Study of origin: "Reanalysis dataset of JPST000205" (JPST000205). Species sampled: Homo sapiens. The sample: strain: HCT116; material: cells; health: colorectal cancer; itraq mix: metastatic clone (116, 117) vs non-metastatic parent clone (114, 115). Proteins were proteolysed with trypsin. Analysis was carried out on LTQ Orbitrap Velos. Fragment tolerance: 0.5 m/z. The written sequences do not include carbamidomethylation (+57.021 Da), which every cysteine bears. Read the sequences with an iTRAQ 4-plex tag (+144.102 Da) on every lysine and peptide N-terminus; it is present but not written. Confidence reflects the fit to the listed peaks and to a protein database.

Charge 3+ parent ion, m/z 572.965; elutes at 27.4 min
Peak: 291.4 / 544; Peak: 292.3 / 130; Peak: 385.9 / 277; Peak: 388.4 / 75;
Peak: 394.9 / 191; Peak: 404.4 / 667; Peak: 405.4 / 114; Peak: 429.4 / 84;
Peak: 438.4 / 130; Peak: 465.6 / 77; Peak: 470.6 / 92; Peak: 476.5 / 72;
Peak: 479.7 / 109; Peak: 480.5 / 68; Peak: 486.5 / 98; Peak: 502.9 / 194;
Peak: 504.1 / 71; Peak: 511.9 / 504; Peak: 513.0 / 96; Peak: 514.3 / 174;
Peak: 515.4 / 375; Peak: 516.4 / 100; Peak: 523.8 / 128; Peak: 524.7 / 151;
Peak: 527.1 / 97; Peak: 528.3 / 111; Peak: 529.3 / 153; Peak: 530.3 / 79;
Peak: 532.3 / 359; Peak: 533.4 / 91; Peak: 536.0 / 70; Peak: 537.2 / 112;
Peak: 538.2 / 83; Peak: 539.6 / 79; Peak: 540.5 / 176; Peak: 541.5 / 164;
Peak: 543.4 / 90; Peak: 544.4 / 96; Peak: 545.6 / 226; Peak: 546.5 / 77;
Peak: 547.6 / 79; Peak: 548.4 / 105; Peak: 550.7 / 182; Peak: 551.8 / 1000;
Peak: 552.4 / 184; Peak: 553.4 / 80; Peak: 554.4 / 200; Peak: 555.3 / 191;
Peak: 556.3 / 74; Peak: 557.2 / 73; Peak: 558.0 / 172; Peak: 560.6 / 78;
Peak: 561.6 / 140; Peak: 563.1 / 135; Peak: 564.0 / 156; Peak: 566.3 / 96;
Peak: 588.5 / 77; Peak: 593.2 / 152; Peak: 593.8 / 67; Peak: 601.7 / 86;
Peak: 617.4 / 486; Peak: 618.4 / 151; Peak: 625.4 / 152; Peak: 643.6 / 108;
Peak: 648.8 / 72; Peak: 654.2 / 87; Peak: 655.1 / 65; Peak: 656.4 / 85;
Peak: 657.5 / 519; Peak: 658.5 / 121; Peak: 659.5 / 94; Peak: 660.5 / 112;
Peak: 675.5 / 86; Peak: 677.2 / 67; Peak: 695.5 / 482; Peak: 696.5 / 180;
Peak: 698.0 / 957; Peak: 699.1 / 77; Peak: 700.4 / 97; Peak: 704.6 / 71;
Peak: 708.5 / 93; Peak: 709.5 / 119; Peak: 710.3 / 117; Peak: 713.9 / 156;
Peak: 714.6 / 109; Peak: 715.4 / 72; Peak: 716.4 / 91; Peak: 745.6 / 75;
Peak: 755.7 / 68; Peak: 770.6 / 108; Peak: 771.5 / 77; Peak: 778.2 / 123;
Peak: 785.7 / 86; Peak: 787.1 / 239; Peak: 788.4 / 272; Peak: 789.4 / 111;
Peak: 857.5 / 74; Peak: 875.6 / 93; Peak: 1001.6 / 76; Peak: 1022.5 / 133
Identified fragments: 291.4: y1, 404.4: y2, 532.3: y3, 695.5: y4, 465.6: y6++, 388.4: b2, 588.5: b4, 788.4: b6, 394.9: b6++, 875.6: b7, 438.4: b7++, 1022.5: b8, 511.9: b8++, 657.5: b10++, 713.9: b11++, 857.5: b7-H2O, 405.4: y2 iso1, 533.4: y3 iso1, 696.5: y4 iso1, 789.4: b6 iso1
Ranked matches:
1. SRAEAESM[Oxidation]YQIK [99%]
Mods: oxidation on M8 | Chemical formula: C67[13C]6H121N19[15N]2O24S | Theoretical neutral mass: 1715.8756 Da | Share of listed intensity explained: 30% | Source protein: Keratin, type II cytoskeletal 8 (KRT8, P05787) | Protein positions: 274-285 | Residues whose order the peaks leave open: S1-R2, A3-E4, A5-E6